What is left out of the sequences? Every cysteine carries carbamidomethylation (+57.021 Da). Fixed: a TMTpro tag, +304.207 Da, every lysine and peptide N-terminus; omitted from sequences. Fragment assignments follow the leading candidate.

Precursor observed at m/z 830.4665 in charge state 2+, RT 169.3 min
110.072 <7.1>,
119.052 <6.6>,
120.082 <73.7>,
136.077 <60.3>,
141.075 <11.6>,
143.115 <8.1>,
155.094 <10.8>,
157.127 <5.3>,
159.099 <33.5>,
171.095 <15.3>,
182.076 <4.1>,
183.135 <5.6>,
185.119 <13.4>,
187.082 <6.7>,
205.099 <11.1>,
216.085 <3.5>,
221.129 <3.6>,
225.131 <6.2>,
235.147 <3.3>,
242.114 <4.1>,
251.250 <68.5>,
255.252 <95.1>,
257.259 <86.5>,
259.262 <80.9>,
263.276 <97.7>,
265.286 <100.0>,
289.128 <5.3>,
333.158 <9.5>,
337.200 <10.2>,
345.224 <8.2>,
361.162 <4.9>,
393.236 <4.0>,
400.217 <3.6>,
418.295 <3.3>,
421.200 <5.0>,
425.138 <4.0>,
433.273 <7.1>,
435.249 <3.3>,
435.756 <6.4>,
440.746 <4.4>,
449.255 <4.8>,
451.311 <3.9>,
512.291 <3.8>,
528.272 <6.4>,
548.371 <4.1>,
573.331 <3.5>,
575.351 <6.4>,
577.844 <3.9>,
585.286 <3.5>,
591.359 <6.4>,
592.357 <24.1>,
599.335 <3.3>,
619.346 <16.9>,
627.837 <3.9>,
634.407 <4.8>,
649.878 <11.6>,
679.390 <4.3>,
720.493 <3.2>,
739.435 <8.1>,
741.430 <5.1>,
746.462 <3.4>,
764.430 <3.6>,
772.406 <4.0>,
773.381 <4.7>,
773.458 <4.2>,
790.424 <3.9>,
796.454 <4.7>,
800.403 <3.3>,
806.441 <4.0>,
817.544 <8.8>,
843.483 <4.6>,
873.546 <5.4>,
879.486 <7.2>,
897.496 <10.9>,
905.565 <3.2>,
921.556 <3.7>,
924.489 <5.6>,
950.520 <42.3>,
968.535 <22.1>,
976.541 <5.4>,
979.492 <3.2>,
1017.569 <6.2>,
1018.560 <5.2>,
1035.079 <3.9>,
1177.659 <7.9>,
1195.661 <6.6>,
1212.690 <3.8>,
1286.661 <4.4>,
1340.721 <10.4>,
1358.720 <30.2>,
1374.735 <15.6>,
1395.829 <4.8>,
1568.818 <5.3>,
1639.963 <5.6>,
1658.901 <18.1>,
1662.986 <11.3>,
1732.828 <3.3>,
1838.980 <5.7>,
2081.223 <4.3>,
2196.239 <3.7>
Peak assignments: b3 = 592.36, b4 = 739.44, b5 = 796.45, b6 = 897.50, b7 = 968.54, b9 = 1195.66, b10 = 1358.72, b6-H2O = 879.49, b7-H2O = 950.52, b9-H2O = 1177.66, b10-H2O = 1340.72, int TALN = 400.22, imm(F) = 120.08, imm(Y) = 136.08
Top candidate: STVFGTALNYVAL
Probability correct: 99%
Alternative assignments: none in contention
Modified residues: only the fixed ones | Chemical formula: C71[13C]7H123N15[15N]2O22 | Error: -1.2 ppm | Explained intensity: 23% | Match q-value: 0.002 | Protein's organism: Cricetulus griseus | Observed mass: 1658.918 Da | Specificity: one end was not made by the enzyme

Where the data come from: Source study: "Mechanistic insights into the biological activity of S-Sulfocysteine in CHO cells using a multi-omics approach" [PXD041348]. The sample analysed here came from Cricetulus griseus. The sample: run type: fraction series; strain: CHO-K1 GS; material: cells; extract: tryptic peptides, high pH reversed-phase fraction; fraction: fraction 4. Digest: trypsin. The spectra were recorded on timsTOF Pro.